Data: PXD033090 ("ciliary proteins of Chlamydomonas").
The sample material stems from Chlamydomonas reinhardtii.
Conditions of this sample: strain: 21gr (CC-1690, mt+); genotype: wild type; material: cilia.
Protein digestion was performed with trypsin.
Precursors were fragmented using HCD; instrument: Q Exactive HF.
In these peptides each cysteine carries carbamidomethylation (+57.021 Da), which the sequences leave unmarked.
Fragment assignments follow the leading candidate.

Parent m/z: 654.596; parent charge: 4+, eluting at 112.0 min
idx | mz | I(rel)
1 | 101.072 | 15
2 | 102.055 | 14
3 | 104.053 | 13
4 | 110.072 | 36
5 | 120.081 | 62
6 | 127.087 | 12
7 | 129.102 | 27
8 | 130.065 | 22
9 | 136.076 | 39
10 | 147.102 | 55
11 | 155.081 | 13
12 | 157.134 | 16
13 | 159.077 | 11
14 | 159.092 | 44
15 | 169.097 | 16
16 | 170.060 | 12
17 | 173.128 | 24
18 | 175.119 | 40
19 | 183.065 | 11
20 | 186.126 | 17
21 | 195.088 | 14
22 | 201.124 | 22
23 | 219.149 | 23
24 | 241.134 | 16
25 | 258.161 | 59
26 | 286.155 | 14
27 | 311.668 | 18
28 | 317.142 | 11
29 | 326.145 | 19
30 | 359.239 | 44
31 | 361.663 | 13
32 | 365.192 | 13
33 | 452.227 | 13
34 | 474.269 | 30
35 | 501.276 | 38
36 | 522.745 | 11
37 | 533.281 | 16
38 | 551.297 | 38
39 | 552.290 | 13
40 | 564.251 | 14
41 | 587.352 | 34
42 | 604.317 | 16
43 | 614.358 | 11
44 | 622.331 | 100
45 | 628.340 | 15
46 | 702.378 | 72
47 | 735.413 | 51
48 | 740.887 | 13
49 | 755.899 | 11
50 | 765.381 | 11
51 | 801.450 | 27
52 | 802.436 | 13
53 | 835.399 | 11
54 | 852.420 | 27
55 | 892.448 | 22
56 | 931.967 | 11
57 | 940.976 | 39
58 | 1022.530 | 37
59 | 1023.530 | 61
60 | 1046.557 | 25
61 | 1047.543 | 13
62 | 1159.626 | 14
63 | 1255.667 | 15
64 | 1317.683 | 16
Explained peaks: 110.072 -> H immonium, 127.087 -> internal-PG-CO, 155.081 -> internal-PG, 159.077 -> internal-SA, 173.128 -> internal-LS-CO, 175.119 -> y1, 195.088 -> b2, 201.124 -> internal-LS, 311.668 -> b7++, 359.239 -> y3, 365.192 -> b4, 452.227 -> b5, 474.269 -> y4, 533.281 -> b6-H2O, 551.297 -> b6, 587.352 -> y5, 604.317 -> b7-H2O, 622.331 -> b7, 702.378 -> y6, 735.413 -> b8, 801.450 -> y7, 892.448 -> y19++, 931.967 -> y20-H2O++, 940.976 -> y20++, 1046.557 -> y10, 1159.626 -> y11, 1317.683 -> y13
Call: HGGLSVALPGSGAGHSALGSTVDLDALR (near certain)
Elemental formula: C111H183N35O38; Backbone bonds with an ion: 16 of 27; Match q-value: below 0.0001; Measured neutral mass: 2614.355 Da